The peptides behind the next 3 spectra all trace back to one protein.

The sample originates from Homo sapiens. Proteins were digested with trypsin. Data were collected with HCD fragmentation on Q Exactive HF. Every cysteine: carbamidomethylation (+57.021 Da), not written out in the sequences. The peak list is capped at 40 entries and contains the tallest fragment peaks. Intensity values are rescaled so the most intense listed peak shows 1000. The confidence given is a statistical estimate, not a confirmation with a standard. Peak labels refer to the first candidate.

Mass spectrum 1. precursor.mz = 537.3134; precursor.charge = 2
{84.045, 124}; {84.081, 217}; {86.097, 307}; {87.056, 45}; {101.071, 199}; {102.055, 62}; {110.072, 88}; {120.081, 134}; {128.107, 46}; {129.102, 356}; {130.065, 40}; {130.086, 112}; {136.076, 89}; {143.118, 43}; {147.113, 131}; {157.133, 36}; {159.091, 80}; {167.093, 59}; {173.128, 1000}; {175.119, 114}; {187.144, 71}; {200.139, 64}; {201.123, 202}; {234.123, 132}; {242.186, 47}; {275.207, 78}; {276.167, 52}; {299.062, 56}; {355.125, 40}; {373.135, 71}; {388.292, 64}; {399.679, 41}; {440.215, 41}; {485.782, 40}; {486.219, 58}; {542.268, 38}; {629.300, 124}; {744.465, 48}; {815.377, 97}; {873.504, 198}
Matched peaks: 147.11 y1; 275.21 y2; 388.29 y3; 744.47 y6; 873.50 y7; 201.12 b2; 129.10 y1-H2O; 130.09 y1-NH3; 173.13 a2; 242.19 internal LK; 355.13 internal EEN-H2O; 373.14 internal EEN; 486.22 internal EENI; 84.05 imm E-H2O; 84.08 imm K-NH3; 86.10 imm L/I; 87.06 imm N; 102.06 imm E
Leading candidate: TVEENILKK 99%

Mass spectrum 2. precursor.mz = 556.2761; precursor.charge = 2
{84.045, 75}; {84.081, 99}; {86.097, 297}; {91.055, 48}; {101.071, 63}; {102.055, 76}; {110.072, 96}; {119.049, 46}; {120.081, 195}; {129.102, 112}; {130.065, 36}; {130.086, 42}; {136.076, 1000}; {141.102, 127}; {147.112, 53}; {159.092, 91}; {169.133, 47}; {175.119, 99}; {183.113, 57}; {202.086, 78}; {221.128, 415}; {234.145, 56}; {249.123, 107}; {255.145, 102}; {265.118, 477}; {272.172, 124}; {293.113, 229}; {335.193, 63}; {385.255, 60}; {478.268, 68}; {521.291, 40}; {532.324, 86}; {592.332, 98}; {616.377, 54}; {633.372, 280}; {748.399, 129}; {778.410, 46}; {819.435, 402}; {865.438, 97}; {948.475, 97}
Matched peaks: 175.12 y1; 272.17 y2; 385.26 y3; 532.32 y4; 633.37 y5; 748.40 y6; 819.44 y7; 948.48 y8; 293.11 b2; 255.15 y2-NH3; 265.12 a2; 221.13 internal TF-CO; 249.12 internal TF; 84.05 imm E-H2O; 86.10 imm L/I; 102.06 imm E; 120.08 imm F; 136.08 imm Y
Leading candidate: YEADTFLPR 99%

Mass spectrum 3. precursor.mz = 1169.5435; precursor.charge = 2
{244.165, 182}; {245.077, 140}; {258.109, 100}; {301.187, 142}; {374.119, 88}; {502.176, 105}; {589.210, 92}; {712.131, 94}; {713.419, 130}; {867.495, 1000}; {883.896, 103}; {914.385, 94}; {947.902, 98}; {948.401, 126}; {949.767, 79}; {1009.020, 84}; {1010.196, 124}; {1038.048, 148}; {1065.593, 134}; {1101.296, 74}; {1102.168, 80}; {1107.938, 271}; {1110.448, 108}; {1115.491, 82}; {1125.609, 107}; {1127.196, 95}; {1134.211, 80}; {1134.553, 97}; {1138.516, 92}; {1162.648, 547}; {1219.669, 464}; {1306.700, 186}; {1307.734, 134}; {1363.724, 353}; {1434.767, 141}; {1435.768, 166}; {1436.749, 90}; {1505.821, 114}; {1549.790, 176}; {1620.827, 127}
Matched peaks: 244.17 y2; 301.19 y3; 713.42 y7; 867.50 y9; 1065.59 y11; 1162.65 y12; 1219.67 y13; 1306.70 y14; 1363.72 y15; 1434.77 y16; 1549.79 y17; 1620.83 y18; 245.08 b2; 374.12 b3; 502.18 b4; 589.21 b5; 258.11 internal EQ; 1435.77 y16 iso1
Leading candidate: DEEQSEADAGSGPPTPGPTTLGPK 99%

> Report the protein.
Helicase SRCAP (SRCAP, Q6ZRS2).